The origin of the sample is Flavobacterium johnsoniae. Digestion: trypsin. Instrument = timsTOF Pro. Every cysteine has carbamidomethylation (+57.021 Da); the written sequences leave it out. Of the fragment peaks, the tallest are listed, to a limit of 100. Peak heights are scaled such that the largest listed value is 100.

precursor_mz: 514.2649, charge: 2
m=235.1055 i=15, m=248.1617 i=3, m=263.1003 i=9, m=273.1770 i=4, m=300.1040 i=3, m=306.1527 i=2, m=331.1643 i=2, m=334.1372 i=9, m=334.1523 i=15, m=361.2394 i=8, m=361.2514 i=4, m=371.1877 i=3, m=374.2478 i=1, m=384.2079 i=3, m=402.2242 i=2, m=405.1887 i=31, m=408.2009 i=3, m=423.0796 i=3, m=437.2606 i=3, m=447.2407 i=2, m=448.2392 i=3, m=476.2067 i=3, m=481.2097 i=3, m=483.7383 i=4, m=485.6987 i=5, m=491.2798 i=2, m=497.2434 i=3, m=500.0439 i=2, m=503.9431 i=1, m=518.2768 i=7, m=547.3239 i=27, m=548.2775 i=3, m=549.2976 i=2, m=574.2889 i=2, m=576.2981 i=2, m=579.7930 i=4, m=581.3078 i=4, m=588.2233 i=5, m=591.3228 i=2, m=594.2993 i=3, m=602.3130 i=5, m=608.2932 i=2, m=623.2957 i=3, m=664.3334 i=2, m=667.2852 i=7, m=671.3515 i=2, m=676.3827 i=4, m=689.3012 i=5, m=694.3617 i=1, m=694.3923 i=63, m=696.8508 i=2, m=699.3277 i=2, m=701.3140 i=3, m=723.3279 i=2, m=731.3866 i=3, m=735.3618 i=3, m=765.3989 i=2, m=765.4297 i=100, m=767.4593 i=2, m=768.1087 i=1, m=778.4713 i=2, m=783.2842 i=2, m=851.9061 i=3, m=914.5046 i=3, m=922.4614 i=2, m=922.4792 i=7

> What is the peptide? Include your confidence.
  DFAFWITK - 99%

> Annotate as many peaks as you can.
{"a2": 235.1055, "y2": 248.1617, "b2": 263.1003, "b3": 334.1372, "internal FW": 334.1523, "y3": 361.2394, "internal FWI": 447.2407, "y7-NH3^2": 448.2392, "b4": 481.2097, "internal AFWI": 518.2768, "y4": 547.3239, "b5": 667.2852, "y5-H2O": 676.3827, "y5": 694.3923, "y6": 765.4297}